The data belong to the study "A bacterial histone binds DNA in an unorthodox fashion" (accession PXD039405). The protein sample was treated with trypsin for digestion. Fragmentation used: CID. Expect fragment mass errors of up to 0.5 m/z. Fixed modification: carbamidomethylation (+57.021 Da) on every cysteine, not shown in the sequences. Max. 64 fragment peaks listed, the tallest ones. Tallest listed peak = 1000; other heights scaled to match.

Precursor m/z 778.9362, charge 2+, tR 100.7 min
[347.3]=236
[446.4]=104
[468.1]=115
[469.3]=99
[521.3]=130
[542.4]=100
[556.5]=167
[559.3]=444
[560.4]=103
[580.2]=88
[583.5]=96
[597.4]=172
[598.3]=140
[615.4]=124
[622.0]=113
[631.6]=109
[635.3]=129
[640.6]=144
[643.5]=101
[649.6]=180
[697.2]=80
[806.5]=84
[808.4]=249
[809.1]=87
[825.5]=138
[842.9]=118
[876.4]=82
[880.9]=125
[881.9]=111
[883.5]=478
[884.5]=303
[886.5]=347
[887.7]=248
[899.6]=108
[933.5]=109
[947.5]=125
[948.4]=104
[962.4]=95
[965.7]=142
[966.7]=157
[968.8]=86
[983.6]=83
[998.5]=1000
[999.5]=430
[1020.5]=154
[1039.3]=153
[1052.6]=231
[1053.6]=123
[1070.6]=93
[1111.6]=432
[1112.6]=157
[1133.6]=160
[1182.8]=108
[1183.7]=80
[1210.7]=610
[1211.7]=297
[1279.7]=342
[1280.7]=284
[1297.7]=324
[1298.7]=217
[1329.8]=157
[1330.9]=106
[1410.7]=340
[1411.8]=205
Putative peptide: NISSLRPDDIVSIK
Probability correct: 0.99
Modifications: none
Elemental formula: C67H117N19O23
Monoisotopic mass: 1555.8570 Da
Precursor mass error: +0.6 ppm
Share of listed intensity explained: 59%
Bonds covered: 9 of 13
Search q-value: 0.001
Precursor neutral mass: 1555.858 Da
Residues whose order the peaks leave open: N1-I2, S4-R6, P7-D8
Assigned peaks:
y(3) 347.3
y(4) 446.4
y(5)-NH3 542.4
b(10)++ 556.5
y(5) 559.3
y(5) iso1 560.4
y(11)++ 622.0
b(8) 883.5
b(8) iso1 884.5
y(8) 886.5
y(8) iso1 887.7
b(9) 998.5
b(9) iso1 999.5
b(10) 1111.6
b(10) iso1 1112.6
b(11) 1210.7
b(11) iso1 1211.7
b(12)-H2O 1279.7
b(12) 1297.7
b(12) iso1 1298.7
y(12) 1329.8
y(12) iso1 1330.9
b(13) 1410.7
b(13) iso1 1411.8